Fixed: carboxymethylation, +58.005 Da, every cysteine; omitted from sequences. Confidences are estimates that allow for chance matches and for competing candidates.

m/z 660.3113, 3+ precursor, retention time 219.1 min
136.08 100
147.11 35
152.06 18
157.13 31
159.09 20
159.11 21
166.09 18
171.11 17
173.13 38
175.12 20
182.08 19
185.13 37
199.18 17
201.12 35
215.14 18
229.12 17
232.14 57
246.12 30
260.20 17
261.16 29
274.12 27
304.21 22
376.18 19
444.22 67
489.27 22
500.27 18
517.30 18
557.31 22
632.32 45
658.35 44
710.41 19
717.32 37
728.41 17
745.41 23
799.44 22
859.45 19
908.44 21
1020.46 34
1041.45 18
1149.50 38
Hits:
#1 SWDTNLIECNLDQELK: 90%
Elemental formula: C84H131N21O32S; Error: +6.6 ppm; Source protein: Microtubule-associated protein 1B (Map1b, P14873); Residues the ladder does not order: S1-W2, D3-L6, Q13-E14
What each peak is: 632.32 -> y5 | 1149.50 -> y9 | 717.32 -> b6 | 147.11 -> y1 | 1020.46 -> y8 | 246.12 -> a2 | 274.12 -> b2 | 745.41 -> y6 | 159.09 -> immonium W | 859.45 -> y7 | 517.30 -> y4 | 500.27 -> y4-NH3 | 260.20 -> y2

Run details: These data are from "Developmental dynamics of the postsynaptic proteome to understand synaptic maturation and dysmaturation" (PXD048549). Organisms in this study: Callithrix jacchus and Mus musculus. The study tracks how the protein composition of the postsynaptic density changes during brain development in mice (2 to 12 weeks) and common marmosets (0 to 24 months) using label-free proteomics of purified postsynaptic density fractions. This dataset holds a single marmoset brain run, so it supports no within-dataset comparison. Sample conditions: health: normal; time: adult; extract: postsynaptic density fraction. Proteolysis was carried out with trypsin. Fragmentation: HCD; instrument: Q Exactive HF-X.